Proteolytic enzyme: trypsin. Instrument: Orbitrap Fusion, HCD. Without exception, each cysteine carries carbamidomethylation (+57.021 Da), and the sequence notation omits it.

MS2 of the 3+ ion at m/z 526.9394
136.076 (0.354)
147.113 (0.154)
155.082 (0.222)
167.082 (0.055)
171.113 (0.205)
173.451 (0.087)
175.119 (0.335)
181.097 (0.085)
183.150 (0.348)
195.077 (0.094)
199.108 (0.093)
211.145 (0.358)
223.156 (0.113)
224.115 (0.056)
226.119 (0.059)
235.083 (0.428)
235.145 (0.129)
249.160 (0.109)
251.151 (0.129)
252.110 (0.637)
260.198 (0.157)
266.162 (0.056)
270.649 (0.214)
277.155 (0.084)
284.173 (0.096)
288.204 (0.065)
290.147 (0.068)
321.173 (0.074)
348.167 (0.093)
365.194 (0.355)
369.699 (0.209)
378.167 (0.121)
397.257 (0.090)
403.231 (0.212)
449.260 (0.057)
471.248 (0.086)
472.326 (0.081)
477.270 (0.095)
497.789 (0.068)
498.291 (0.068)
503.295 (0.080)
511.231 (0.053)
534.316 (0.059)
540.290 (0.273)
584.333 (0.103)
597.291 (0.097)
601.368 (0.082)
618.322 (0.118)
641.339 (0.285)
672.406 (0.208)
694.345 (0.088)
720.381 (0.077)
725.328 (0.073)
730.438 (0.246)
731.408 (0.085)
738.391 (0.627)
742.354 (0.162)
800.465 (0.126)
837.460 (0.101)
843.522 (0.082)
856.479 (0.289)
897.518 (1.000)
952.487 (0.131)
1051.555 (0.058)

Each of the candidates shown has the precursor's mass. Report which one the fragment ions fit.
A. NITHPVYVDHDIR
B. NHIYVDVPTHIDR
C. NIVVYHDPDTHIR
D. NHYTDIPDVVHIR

NHIYVDVPTHIDR, listed as B. For the b and y ions, the match counts are 5 for A, 15 for B, 6 for C and 3 for D.

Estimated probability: 0.99
Peak annotations:
175.12  y1
290.15  y2
403.23  y3
540.29  y4
270.65  y4(2+)
641.34  y5
321.17  y5(2+)
738.39  y6
369.70  y6(2+)
837.46  y7
952.49  y8
1051.56  y9
252.11  b2
365.19  b3
742.35  b6
720.38  y6-H2O
235.08  b2-NH3
348.17  b3-NH3
511.23  b4-NH3
725.33  b6-NH3
224.12  a2
171.11  int PT-CO
181.10  int PT-H2O
199.11  int PT
223.16  int HI-CO
249.16  int IY-CO
251.15  int HI
277.16  int IY
378.17  int YVD
136.08  immonium Y